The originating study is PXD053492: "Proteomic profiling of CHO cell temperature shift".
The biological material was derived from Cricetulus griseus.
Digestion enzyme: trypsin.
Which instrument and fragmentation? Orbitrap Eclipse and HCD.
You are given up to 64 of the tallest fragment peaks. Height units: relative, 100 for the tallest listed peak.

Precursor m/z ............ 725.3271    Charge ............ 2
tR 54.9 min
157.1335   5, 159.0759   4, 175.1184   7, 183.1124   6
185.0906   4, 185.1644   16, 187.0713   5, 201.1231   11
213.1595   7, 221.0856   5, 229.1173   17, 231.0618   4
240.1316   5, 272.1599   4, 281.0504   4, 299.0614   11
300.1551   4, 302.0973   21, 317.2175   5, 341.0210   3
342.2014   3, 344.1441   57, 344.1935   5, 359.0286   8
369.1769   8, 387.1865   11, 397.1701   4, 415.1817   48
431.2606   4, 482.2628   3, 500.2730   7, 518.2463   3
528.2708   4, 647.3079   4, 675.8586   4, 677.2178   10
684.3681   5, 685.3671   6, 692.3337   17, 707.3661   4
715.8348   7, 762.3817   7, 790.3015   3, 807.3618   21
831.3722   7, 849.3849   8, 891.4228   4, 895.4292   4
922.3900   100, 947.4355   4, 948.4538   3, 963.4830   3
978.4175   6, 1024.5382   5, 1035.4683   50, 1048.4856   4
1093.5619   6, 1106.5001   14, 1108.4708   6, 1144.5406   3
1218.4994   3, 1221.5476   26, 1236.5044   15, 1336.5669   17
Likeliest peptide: LDDAIDDC(+57.02)TNAVK
Match probability: 99%
Other candidates: nothing close
Mods: carbamidomethylation on C8
Precursor mass error: -3.9 ppm
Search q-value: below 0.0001
Residues the ladder does not order: C8-T9, A11-K13
Peaks accounted for: 317.2175 y3+ | 431.2606 y4+ | 692.3337 y6+ | 807.3618 y7+ | 922.3900 y8+ | 1035.4683 y9+ | 518.2463 y9++ | 1106.5001 y10+ | 1221.5476 y11+ | 1336.5669 y12+ | 229.1173 b2+ | 344.1441 b3+ | 415.1817 b4+ | 528.2708 b5+ | 397.1701 b4-H2O+ | 201.1231 a2+ | 387.1865 a4+ | 500.2730 a5+ | 159.0759 internal DA-CO | 187.0713 internal DA | 231.0618 internal DD | 300.1551 internal DAI | 302.0973 internal DDA